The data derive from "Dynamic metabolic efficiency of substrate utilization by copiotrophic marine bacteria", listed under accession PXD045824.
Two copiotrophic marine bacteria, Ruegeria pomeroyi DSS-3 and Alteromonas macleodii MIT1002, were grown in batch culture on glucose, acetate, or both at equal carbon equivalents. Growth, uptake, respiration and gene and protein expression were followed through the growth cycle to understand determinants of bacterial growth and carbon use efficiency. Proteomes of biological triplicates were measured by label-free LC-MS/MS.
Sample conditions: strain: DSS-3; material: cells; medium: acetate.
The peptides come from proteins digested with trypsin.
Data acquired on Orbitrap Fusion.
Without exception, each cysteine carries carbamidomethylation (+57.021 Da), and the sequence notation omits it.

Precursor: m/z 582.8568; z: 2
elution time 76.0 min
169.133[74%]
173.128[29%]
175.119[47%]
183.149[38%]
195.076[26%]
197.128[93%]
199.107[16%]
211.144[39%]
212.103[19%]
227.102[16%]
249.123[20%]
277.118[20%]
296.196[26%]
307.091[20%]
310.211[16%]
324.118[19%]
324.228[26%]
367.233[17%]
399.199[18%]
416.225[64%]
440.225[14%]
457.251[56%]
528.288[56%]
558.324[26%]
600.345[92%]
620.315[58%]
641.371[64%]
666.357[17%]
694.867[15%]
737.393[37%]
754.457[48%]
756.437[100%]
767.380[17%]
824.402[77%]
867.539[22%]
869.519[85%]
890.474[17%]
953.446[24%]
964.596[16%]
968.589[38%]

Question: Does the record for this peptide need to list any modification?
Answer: No reportable modification.

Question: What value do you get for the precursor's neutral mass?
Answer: 1163.699 Da [(m/z − 1.00728) × 2].

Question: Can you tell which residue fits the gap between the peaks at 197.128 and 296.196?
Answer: With a residue mass of 99.068, valine (V) matches the gap of 99.068.

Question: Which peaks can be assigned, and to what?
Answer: 175.119 = y1, 600.345 = y5, 756.437 = y7, 869.519 = y8, 968.589 = y9, 197.128 = b2, 296.196 = b3, 169.133 = a2, 310.211 = internal PVI, 367.233 = internal PVIG

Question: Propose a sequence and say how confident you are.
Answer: VPVIGVPVQTR
Assignment confidence: 99%

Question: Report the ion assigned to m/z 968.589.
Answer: mz=968.589; ion=y9; description=the last 9 residues (VIGVPVQTR), charge 1+

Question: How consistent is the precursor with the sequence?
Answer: Error -3.1 ppm vs. calculated m/z 582.8586.